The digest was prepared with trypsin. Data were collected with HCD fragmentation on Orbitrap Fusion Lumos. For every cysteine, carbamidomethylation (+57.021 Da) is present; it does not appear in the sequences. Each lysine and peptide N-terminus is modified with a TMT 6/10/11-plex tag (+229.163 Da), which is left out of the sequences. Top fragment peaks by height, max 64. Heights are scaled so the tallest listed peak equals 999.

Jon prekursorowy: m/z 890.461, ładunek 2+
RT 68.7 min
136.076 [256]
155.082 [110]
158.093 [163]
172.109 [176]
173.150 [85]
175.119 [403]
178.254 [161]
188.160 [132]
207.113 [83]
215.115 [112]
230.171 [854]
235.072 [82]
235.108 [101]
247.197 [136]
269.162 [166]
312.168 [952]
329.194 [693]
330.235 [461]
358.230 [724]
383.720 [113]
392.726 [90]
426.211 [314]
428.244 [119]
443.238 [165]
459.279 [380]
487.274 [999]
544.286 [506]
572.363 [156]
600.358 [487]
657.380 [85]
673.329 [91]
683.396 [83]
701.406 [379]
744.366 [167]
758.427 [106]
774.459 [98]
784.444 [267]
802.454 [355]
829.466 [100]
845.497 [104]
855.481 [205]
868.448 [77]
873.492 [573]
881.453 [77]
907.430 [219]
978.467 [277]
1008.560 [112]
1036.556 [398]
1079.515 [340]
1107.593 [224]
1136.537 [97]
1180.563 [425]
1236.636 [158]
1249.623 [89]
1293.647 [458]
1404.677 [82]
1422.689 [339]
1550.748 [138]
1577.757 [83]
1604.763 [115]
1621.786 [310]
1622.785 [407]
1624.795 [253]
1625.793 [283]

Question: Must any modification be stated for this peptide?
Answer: No modification to report.

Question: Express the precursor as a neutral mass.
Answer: From (m/z − 1.00728) × 2 we get 1778.907 Da.

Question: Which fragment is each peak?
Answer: {"175.12": "y1 +R", "329.19": "y3 +PG", "443.24": "y4 +N", "544.29": "y5 +T", "673.33": "y6 +E", "744.37": "y7 +A", "907.43": "y8 +Y", "978.47": "y9 +A", "1079.52": "y10 +T", "1180.56": "y11 +T", "1293.65": "y12 +L", "1422.69": "y13 +E", "358.23": "b1 +Q", "487.27": "b2 +E", "600.36": "b3 +L", "701.41": "b4 +T", "802.45": "b5 +T", "873.49": "b6 +A", "1036.56": "b7 +Y", "1107.59": "b8 +A", "1236.64": "b9 +E", "158.09": "y1-NH3", "215.12": "y2-NH3", "312.17": "y3-NH3", "426.21": "y4-NH3", "1404.68": "y13-H2O", "683.40": "b4-H2O", "784.44": "b5-H2O", "855.48": "b6-H2O", "330.24": "a1", "459.28": "a2", "572.36": "a3", "774.46": "a5", "845.50": "a6", "1008.56": "a7", "881.45": "p-H2O++", "155.08": "PG internal", "207.11": "AY-CO internal", "235.11": "AY internal", "136.08": "imm. Y", "230.17": "whole tag"}

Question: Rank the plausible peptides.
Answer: QELTTAYAETNPGR - confident, 99%